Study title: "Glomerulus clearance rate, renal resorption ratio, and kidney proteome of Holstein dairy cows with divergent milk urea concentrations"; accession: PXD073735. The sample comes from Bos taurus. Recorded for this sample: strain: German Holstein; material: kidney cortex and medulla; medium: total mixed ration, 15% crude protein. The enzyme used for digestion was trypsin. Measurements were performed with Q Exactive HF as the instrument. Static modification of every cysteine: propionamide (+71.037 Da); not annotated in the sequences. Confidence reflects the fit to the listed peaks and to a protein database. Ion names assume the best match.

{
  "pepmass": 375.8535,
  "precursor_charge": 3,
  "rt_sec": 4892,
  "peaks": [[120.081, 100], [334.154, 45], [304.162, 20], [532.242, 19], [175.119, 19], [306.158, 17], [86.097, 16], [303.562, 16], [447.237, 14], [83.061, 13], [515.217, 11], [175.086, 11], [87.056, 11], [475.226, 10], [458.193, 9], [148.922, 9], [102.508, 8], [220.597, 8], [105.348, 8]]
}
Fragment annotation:
* 175.119 = y1 +R
* 304.162 = y2 +E
* 475.226 = y4 +GN
* 532.242 = y5 +G
* 334.154 = b2 +FW
* 447.237 = b3 +L
* 458.193 = y4-NH3
* 515.217 = y5-NH3
* 306.158 = a2
* 86.097 = immonium L/I
* 87.056 = immonium N
* 120.081 = immonium F
Best hit: FWLFGGNER - very high
Mods: none
Molecular formula: C54H72N14O13
Theoretical neutral mass: 1124.5403 Da
Bonds covered: 6 of 8
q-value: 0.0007